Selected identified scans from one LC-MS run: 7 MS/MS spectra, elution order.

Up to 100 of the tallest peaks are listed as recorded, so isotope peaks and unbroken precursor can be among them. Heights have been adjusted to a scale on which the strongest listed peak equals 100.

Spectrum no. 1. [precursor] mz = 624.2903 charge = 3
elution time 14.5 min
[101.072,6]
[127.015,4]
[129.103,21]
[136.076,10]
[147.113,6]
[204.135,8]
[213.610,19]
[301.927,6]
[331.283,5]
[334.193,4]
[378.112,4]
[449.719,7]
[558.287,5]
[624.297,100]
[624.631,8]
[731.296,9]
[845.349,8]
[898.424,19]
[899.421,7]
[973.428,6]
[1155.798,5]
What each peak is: y1+ +K = 147.113, y2+ +G = 204.135, y6+ = 558.287, y10+ = 898.424, y10++ = 449.719, b6+ = 731.296, b7+ +N = 845.349, b8+ +K = 973.428, y1-H2O+ = 129.103, a1+ = 101.072, y10+ iso1 = 899.421
Best hit: QRSDEDNKPDAGPDAAGK (very likely)
Modified residues: none
Theoretical neutral mass: 1869.8453 Da
Precursor mass error: +2.0 ppm
Backbone bonds with an ion: 6 of 17
Measured neutral mass: 1869.849 Da

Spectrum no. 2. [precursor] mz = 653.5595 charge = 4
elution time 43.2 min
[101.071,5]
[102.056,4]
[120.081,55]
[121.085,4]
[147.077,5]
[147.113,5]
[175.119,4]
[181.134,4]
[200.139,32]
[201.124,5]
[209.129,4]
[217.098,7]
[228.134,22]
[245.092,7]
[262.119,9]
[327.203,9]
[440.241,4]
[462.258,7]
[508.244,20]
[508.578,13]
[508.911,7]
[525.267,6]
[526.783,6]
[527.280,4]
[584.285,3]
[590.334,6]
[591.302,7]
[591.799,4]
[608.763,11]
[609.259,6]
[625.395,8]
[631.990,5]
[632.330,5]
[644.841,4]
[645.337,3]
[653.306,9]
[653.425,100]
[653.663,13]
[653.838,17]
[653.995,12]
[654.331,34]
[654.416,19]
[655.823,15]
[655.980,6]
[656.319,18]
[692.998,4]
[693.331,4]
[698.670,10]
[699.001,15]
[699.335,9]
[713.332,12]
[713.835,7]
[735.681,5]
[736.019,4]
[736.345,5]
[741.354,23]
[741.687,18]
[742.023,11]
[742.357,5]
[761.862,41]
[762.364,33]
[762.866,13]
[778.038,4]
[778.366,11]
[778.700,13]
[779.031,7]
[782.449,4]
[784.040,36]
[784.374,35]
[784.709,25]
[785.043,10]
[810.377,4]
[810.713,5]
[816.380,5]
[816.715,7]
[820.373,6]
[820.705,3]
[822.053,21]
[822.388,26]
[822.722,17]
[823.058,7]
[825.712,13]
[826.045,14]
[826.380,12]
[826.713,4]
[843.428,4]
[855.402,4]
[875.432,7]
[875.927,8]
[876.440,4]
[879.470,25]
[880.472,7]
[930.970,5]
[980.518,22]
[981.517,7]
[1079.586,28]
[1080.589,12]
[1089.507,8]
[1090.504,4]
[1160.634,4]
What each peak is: y1+ +R = 175.119, y8++ = 462.258, y9++ +E = 526.783, y10++ +E = 591.302, y11++ +E = 655.823, y12++ +D = 713.332, y13++ +P = 761.862, y13+++ = 508.244, y17+++ = 655.980, y18+++ +Q = 698.670, y19+++ +Q = 741.354, y20+++ +Q = 784.040, y21+++ +N = 822.053, b2+ +FN = 262.119, b9+ = 1089.507, b2-NH3+ = 245.092, int. SI = 201.124, Q immonium = 101.071, E immonium = 102.056, F immonium = 120.081, F immonium iso1 = 121.085, y13+++ iso1 = 508.578, y13+++ iso2 = 508.911, y9++ iso1 = 527.280, y10++ iso1 = 591.799, y11++ iso1 = 656.319, y18+++ iso1 = 699.001, y18+++ iso2 = 699.335, y12++ iso1 = 713.835, y19+++ iso1 = 741.687, y19+++ iso2 = 742.023, y19+++ iso3 = 742.357, y13++ iso1 = 762.364, y13++ iso2 = 762.866, y20+++ iso1 = 784.374, y20+++ iso2 = 784.709, y20+++ iso3 = 785.043, y21+++ iso1 = 822.388, y21+++ iso2 = 822.722, y21+++ iso3 = 823.058, b9+ iso1 = 1090.504
Best hit: FNQQQRTGEPDEEEGTFRSSIR (near certain)
Modified residues: none
Theoretical neutral mass: 2610.2059 Da
Precursor mass error: +1.2 ppm
Backbone bonds with an ion: 12 of 21
Measured neutral mass: 2610.209 Da

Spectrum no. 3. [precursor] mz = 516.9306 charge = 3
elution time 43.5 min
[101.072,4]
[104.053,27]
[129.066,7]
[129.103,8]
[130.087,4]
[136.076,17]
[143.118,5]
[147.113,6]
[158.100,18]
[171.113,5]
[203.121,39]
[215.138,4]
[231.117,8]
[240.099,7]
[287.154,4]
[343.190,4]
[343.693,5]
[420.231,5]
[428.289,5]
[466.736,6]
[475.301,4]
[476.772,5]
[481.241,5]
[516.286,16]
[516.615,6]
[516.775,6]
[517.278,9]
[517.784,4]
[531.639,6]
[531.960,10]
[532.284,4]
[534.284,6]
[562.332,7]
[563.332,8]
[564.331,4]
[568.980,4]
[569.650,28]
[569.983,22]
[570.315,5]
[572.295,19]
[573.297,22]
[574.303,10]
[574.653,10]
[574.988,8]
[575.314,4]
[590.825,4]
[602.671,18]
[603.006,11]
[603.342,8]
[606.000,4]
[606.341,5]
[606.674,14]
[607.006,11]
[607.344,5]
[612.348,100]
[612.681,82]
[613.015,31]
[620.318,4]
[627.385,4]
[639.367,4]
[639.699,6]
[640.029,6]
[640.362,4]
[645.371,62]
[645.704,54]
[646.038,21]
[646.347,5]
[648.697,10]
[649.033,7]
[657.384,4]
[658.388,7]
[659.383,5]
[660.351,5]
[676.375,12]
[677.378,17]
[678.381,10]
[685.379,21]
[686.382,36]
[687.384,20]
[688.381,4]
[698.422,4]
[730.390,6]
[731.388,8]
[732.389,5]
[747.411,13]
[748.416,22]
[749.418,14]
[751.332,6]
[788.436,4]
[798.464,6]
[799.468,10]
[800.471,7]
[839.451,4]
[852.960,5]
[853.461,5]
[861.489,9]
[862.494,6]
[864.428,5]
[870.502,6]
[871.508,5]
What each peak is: y1+ +K = 147.113, y7+ = 839.451, y7++ = 420.231, y8++ +L = 476.772, y9++ +D = 534.284, y10++ +L = 590.825, b2+ +(-17.03)-QQ = 240.099, y1-H2O+ = 129.103, y1-NH3+ = 130.087, y11-H2O++ = 646.347, Q immonium = 101.072
Best hit: (-17.03)-QQELDLAAEQHRK (very likely)
Modified residues: cyclisation to pyroglutamate on the N-terminus
Theoretical neutral mass: 1547.7692 Da
Precursor mass error: +0.5 ppm
Backbone bonds with an ion: 6 of 12
Measured neutral mass: 1547.770 Da
Apparently also in the isolation window: RWTQLLANSATRK/3 at m/z 515.63, with b2+ = 343.190, y4+ = 475.301, y5+ = 562.332, b4+ = 572.295, y6+ = 676.375, b5+ = 685.379, y7+ = 747.411, b6+ = 798.464

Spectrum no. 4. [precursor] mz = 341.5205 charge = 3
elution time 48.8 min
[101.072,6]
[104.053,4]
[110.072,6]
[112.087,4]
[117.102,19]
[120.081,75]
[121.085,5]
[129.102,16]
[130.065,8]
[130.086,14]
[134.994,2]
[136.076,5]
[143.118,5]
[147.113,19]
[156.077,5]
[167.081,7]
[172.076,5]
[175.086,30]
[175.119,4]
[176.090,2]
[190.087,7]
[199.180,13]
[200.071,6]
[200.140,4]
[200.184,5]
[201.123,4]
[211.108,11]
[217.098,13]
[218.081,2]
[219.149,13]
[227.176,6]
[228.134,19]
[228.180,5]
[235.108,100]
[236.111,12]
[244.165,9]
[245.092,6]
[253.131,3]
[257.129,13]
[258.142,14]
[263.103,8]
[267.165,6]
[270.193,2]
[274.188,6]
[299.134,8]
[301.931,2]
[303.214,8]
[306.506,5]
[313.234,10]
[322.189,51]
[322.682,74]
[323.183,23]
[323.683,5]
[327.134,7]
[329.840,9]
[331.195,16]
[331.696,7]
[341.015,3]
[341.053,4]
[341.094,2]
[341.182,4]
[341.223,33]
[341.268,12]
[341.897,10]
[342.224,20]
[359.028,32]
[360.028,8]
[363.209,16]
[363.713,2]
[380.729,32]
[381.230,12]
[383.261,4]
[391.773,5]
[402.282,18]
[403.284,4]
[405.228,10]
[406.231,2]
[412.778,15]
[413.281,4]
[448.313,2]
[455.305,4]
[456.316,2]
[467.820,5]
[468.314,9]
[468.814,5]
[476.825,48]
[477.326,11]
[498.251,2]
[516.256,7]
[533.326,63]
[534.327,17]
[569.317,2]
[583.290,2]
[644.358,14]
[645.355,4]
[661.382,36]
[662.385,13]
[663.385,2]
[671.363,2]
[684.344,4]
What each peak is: y1+ +K = 147.113, y2+ +R = 303.214, y3+ +V = 402.282, y4+ +M = 533.326, y4++ = 267.165, y5+ +Q = 661.382, y5++ = 331.195, y6++ +V = 380.729, b2+ +DF = 263.103, y1-H2O+ = 129.102, y1-NH3+ = 130.086, y5-NH3+ = 644.358, y5-NH3++ = 322.682, b2-H2O+ = 245.092, a2+ = 235.108, int. VQ-CO = 200.140, int. VQ = 228.134, Q immonium = 101.072, M immonium = 104.053, R-NH3 immonium = 112.087, F immonium = 120.081, F immonium iso1 = 121.085, a2+ iso1 = 236.111, y5-NH3++ iso1 = 323.183, y5-NH3++ iso2 = 323.683, y5++ iso1 = 331.696, y6++ iso1 = 381.230, y3+ iso1 = 403.284, y4+ iso1 = 534.327, y5-NH3+ iso1 = 645.355, y5+ iso1 = 662.385, y5+ iso2 = 663.385
Best hit: DFVQMVRK (near certain)
Modified residues: none
Theoretical neutral mass: 1021.5379 Da
Precursor mass error: +1.7 ppm
Backbone bonds with an ion: 6 of 7
Measured neutral mass: 1021.540 Da

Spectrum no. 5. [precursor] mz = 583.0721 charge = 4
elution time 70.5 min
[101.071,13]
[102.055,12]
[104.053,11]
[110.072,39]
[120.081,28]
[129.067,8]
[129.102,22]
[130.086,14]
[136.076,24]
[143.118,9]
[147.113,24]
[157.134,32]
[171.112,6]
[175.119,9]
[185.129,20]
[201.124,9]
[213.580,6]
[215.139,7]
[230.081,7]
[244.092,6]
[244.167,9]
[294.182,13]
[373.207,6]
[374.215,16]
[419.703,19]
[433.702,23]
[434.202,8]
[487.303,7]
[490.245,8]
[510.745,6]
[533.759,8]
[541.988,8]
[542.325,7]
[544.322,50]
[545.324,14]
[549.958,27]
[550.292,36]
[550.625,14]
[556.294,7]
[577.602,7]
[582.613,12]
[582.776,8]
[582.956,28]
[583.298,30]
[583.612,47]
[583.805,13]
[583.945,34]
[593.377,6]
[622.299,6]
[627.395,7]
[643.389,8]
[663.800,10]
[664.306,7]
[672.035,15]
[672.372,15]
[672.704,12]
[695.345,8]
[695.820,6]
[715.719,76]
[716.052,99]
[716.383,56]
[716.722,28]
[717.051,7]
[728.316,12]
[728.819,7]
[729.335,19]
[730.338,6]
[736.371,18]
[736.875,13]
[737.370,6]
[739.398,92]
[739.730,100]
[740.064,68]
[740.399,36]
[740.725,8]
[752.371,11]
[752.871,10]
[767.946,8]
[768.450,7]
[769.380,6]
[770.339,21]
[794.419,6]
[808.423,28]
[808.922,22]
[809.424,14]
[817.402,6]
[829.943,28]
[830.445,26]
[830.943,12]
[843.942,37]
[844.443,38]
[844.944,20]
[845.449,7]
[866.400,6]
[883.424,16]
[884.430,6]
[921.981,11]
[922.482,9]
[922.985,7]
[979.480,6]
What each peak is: y1+ +R = 175.119, y3+ +AQ = 374.215, y4+ +L = 487.303, y5+ +G = 544.322, y6+ +V = 643.389, y16+++ = 541.988, y20+++ = 672.035, y21+++ +M = 715.719, y22+++ +A = 739.398, b2+ +IA = 185.129, b16++ = 808.423, b17++ +A = 843.942, b19++ +VG = 921.981, a2+ = 157.134, int. GA = 129.067, int. VA-CO = 143.118, int. VA = 171.112, int. TV = 201.124, int. AFDR = 490.245, Q immonium = 101.071, M immonium = 104.053, F immonium = 120.081, y16+++ iso1 = 542.325, y5+ iso1 = 545.324, y20+++ iso1 = 672.372, y20+++ iso2 = 672.704, y21+++ iso1 = 716.052, y21+++ iso2 = 716.383, y21+++ iso3 = 716.722, y22+++ iso1 = 739.730, y22+++ iso2 = 740.064, y22+++ iso3 = 740.399, b16++ iso1 = 808.922, b16++ iso2 = 809.424, b17++ iso1 = 844.443, b17++ iso2 = 844.944, b17++ iso3 = 845.449, b19++ iso1 = 922.482, b19++ iso2 = 922.985
Best hit: IAMGAFDRTRPTVAAGAVGLAQR (near certain)
Modified residues: none
Theoretical neutral mass: 2328.2485 Da
Precursor mass error: +4.6 ppm
Backbone bonds with an ion: 10 of 22
Measured neutral mass: 2328.259 Da

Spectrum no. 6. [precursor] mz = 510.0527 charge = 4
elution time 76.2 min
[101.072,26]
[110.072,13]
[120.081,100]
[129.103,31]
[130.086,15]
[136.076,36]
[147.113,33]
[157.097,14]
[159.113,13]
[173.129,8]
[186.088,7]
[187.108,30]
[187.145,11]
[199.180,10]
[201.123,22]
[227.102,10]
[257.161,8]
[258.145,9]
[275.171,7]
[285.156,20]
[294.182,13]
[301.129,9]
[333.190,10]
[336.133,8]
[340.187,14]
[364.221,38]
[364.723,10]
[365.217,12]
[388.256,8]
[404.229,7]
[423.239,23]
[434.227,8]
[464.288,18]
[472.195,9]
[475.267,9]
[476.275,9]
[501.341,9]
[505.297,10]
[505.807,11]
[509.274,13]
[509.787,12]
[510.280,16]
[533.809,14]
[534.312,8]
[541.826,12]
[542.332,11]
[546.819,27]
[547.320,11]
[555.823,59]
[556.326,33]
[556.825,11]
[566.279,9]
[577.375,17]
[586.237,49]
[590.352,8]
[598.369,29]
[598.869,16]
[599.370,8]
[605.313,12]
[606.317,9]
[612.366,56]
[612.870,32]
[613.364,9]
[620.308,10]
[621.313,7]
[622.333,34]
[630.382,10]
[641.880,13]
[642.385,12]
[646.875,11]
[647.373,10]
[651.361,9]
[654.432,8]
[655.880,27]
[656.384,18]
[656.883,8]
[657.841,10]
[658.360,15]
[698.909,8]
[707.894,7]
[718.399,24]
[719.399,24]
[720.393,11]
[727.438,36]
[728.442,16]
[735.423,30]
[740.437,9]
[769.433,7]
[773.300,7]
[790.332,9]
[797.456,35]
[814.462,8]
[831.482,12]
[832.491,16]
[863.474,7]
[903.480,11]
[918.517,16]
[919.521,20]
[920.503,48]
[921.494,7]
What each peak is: y1+ +K = 147.113, y2+ +Q = 275.171, y3+ +I = 388.256, y4+ +L = 501.341, y5+ +E = 630.382, y6+ +P = 727.438, y6++ = 364.221, y7+ +S = 814.462, y8++ +L = 464.288, b9++ = 505.297, b10++ +T = 555.823, b11++ +L = 612.366, b12++ +S = 655.880, y1-H2O+ = 129.103, y1-NH3+ = 130.086, y2-H2O+ = 257.161, y2-NH3+ = 258.145, y9-H2O++ = 505.807, b5-H2O+ = 651.361, b10-H2O++ = 546.819, b12-H2O++ = 646.875, int. PEL = 340.187, Q immonium = 101.072, y6++ iso1 = 364.723, b10-H2O++ iso1 = 547.320, b10++ iso1 = 556.326, b10++ iso2 = 556.825, b11++ iso1 = 612.870, b12-H2O++ iso1 = 647.373, b12++ iso1 = 656.384, b12++ iso2 = 656.883, y6+ iso1 = 728.442
Best hit: NRIERVLGATLSPELIQK (near certain)
Modified residues: none
Theoretical neutral mass: 2036.1742 Da
Precursor mass error: +3.7 ppm
Backbone bonds with an ion: 9 of 17
Measured neutral mass: 2036.182 Da
Apparently also in the isolation window: VGQIFAAWK/2 at m/z 510.29, with b2+ = 157.097, b3+ = 285.156, y2+ = 333.190, y3+ = 404.229, y4+ = 475.267, y5+ = 622.333, y6+ = 735.423, y7+ = 863.474, y8+ = 920.503

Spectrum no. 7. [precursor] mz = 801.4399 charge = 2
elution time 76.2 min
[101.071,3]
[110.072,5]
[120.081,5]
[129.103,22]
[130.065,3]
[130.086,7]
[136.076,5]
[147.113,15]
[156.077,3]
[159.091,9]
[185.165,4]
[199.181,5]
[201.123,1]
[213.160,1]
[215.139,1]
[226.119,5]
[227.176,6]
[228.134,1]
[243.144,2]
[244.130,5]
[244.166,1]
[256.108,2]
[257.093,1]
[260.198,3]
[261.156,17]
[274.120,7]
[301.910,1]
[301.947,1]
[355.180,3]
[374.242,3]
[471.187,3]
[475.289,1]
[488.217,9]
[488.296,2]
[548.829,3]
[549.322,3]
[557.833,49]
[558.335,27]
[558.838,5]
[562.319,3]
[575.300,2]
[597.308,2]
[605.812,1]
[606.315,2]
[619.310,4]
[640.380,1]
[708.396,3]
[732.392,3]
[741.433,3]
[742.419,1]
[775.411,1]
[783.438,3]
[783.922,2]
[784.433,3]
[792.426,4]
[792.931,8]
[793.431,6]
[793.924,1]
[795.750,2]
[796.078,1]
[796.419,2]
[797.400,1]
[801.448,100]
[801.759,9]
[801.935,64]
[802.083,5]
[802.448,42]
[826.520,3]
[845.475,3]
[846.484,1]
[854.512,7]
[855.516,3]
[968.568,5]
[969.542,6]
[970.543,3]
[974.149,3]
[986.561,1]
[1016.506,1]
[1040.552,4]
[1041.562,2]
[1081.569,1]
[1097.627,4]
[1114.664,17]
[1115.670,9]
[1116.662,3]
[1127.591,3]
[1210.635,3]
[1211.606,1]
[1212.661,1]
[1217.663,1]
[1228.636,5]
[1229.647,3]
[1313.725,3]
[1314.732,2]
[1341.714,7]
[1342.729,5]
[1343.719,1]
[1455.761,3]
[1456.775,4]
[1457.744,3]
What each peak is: y1+ +K = 147.113, y2+ +N = 261.156, y3+ +L = 374.242, y4+ +T = 475.289, y5+ +S = 562.319, y10+ = 1114.664, y10++ = 557.833, y13++ +SVD = 708.396, b2+ +WS = 274.120, b4+ +VD = 488.217, b9+ = 1040.552, b10+ +S = 1127.591, b11+ +T = 1228.636, b12+ +L = 1341.714, b13+ +N = 1455.761, y1-H2O+ = 129.103, y1-NH3+ = 130.086, y2-H2O+ = 243.144, y2-NH3+ = 244.130, y10-NH3+ = 1097.627, y10-H2O++ = 548.829, y10-NH3++ = 549.322, y11-NH3+ = 1212.661, b2-H2O+ = 256.108, b3-H2O+ = 355.180, b11-H2O+ = 1210.635, b11-NH3+ = 1211.606, b11-H2O++ = 605.812, a12+ = 1313.725, precursor-H2O++ = 792.426, precursor-NH3++ = 792.931, int. SI = 201.123, int. TL = 215.139, int. LN = 228.134, int. PRVSIS = 640.380, W immonium = 159.091, y10++ iso1 = 558.335, y10++ iso2 = 558.838, b11-H2O++ iso1 = 606.315, precursor-NH3++ iso1 = 793.431, b9+ iso1 = 1041.562, y10+ iso1 = 1115.670, b11+ iso1 = 1229.647, a12+ iso1 = 1314.732, b12+ iso1 = 1342.729, b13+ iso1 = 1456.775
Best hit: WSVDPRVSISTLNK (near certain)
Modified residues: none
Theoretical neutral mass: 1600.8573 Da
Precursor mass error: +5.0 ppm
Backbone bonds with an ion: 8 of 13
Measured neutral mass: 1600.865 Da

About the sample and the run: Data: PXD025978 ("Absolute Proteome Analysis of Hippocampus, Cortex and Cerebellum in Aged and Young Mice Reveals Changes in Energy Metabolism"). This sample is of Mus musculus origin. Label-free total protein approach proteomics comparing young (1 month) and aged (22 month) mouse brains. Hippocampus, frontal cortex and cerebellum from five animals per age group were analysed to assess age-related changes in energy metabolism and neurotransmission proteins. Proteins were proteolysed with trypsin. MS2 spectra: HCD, acquired on Q Exactive HF.